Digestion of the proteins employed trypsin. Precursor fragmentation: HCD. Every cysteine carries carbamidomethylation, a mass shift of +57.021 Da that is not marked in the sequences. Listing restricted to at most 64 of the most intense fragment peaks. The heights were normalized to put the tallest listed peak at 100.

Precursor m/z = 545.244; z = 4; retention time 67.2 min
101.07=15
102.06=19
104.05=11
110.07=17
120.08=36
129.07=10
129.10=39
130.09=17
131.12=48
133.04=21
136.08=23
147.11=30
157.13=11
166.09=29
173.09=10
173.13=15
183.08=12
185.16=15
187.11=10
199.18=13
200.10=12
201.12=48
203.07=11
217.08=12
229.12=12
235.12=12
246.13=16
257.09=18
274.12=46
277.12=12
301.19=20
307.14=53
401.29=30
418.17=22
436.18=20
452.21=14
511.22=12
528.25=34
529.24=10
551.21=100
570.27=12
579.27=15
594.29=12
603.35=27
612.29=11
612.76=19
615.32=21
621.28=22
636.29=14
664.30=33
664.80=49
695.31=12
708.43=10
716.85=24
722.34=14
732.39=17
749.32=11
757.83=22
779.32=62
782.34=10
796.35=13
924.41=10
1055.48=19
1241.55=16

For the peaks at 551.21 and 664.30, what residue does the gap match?
For a gap of 113.09, the match is leucine or isoleucine (L/I), with residue mass 113.08.

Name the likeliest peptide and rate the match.
LCPHGRGFMTNGADIDECK - high

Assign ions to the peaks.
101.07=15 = int(GA-CO)
102.06=19 = imm. E
104.05=11 = imm. M
110.07=17 = imm. H
120.08=36 = imm. F
129.07=10 = int(GA)
129.10=39 = y_1-H2O
130.09=17 = y_1-NH3
131.12=48 = n/a
133.04=21 = imm. C(cam)
136.08=23 = n/a
147.11=30 = y_1
157.13=11 = n/a
166.09=29 = n/a
173.09=10 = n/a
173.13=15 = n/a
183.08=12 = n/a
185.16=15 = n/a
187.11=10 = n/a
199.18=13 = n/a
200.10=12 = n/a
201.12=48 = int(DI-CO)
203.07=11 = n/a
217.08=12 = n/a
229.12=12 = int(DI)
235.12=12 = int(PH)
246.13=16 = a_2
257.09=18 = n/a
274.12=46 = b_2
277.12=12 = n/a
301.19=20 = n/a
307.14=53 = y_2
401.29=30 = n/a
418.17=22 = y_3-H2O
436.18=20 = y_3
452.21=14 = n/a
511.22=12 = n/a
528.25=34 = n/a
529.24=10 = n/a
551.21=100 = y_4
570.27=12 = b_10-H2O(2+)
579.27=15 = b_10(2+)
594.29=12 = n/a
603.35=27 = n/a
612.29=11 = n/a
612.76=19 = n/a
615.32=21 = n/a
621.28=22 = n/a
636.29=14 = b_11(2+)
664.30=33 = y_5
664.80=49 = b_12(2+)
695.31=12 = n/a
708.43=10 = n/a
716.85=24 = n/a
722.34=14 = n/a
732.39=17 = n/a
749.32=11 = b_14-NH3(2+)
757.83=22 = b_14(2+)
779.32=62 = y_6
782.34=10 = n/a
796.35=13 = n/a
924.41=10 = n/a
1055.48=19 = n/a
1241.55=16 = n/a